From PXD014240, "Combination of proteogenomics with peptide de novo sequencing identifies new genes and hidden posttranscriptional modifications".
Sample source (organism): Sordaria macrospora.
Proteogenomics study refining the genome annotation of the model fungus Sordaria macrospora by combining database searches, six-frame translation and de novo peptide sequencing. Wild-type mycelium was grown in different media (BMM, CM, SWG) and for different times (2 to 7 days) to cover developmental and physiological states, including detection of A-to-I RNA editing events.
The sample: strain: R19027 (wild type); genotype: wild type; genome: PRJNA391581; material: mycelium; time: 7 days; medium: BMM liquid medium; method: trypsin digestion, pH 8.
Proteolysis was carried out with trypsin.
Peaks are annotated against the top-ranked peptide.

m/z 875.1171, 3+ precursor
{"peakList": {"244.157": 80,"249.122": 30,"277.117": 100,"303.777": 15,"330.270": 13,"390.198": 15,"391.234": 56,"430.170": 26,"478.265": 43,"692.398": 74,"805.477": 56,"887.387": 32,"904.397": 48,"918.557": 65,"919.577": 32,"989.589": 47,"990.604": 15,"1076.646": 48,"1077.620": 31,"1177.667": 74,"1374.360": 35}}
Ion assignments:
* 391.234 = y3
* 478.265 = y4
* 692.398 = y6
* 805.477 = y7
* 918.557 = y8
* 989.589 = y9
* 1076.646 = y10
* 1177.667 = y11
* 277.117 = b2
* 390.198 = b3
* 904.397 = b8
* 887.387 = b8-NH3
* 249.122 = a2
* 430.170 = PSGMG internal
Match: FELPDSSQPSGMGLTSALLTISFPK
Conf.: 0.90
Also possible: none
Mods: none | Elemental formula: C118H187N27O38S | Calculated monoisotopic mass: 2622.3251 Da | Matched intensity: 76% | Cleavages seen: 11 of 24 | Protein's organism: Sordaria macrospora | Order not shown by the fragments: F1-E2, P4-Q8, P9-L14, T20-I21, F23-K25